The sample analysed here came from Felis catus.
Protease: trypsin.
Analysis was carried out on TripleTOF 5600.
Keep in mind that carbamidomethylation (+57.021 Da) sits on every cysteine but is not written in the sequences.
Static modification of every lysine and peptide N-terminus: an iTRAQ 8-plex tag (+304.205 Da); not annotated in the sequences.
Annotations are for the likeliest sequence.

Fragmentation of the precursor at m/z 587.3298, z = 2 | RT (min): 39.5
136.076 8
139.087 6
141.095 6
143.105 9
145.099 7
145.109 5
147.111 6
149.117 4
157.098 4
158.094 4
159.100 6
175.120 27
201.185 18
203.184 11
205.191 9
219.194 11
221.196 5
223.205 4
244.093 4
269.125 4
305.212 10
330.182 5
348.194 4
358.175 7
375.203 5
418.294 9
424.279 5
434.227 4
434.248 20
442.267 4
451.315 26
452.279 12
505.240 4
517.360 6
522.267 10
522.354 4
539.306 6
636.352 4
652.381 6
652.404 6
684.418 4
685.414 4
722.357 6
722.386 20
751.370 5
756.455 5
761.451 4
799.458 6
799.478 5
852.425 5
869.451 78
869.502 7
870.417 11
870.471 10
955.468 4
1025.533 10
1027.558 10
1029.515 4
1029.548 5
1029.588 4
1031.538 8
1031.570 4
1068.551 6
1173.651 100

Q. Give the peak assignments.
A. 175.120 is y1 | 375.203 is y3 | 522.267 is y4 | 722.386 is y6 | 452.279 is b1 | 539.306 is b2 | 652.404 is b3 | 799.458 is b4 | 158.094 is y1-NH3 | 358.175 is y3-NH3 | 505.240 is y4-NH3 | 424.279 is a1 | 305.212 is intact tag

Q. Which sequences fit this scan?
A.
1. FSLFAER (95%)

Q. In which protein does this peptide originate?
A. Integrin subunit alpha 6 (ITGA6, A0ABI7ZUC6), residues 954 to 960.